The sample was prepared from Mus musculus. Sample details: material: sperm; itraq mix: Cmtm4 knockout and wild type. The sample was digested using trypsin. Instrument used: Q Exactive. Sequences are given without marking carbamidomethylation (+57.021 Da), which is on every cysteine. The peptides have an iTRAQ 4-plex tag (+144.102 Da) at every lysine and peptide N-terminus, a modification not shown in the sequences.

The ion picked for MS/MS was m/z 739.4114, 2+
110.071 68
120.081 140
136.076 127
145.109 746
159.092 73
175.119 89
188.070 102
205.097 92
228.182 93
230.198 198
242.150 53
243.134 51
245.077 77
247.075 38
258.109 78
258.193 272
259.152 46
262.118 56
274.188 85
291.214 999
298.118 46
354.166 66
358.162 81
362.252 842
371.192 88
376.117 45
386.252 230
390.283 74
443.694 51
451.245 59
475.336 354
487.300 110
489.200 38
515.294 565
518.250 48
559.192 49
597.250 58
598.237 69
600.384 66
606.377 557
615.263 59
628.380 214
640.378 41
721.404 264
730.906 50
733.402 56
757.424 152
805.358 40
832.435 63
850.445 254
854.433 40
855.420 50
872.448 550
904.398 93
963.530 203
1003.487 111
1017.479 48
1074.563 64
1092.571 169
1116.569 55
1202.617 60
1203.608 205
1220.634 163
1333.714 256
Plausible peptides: {"IQELEDMLAK": "99%"}
Explained intensity: 80%; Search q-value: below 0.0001; Source protein: Lamin-B1 (Lmnb1, P14733); Protein positions: 322-331; Observed mass: 1476.808 Da
Assigned peaks: tag ion at 145.109, a1 at 230.198, internal-EL at 243.134, internal-ED at 245.077, internal-DM at 247.075, internal-QE at 258.109, b1 at 258.193, y1-NH3 at 274.188, y1 at 291.214, internal-LED at 358.162, y2 at 362.252, internal-QEL at 371.192, internal-EDM at 376.117, b2 at 386.252, y3 at 475.336, a3 at 487.300, internal-LEDM at 489.200, b3 at 515.294, a4 at 600.384, y4 at 606.377, b4 at 628.380, y5 at 721.404, parent-NH3++ at 730.906, b5 at 757.424, y6-H2O at 832.435, y6 at 850.445, b6-H2O at 854.433, b6-NH3 at 855.420, b6 at 872.448, y7 at 963.530, b7 at 1003.487, y8-H2O at 1074.563, y8 at 1092.571, b8 at 1116.569, y9-H2O at 1202.617, y9-NH3 at 1203.608, y9 at 1220.634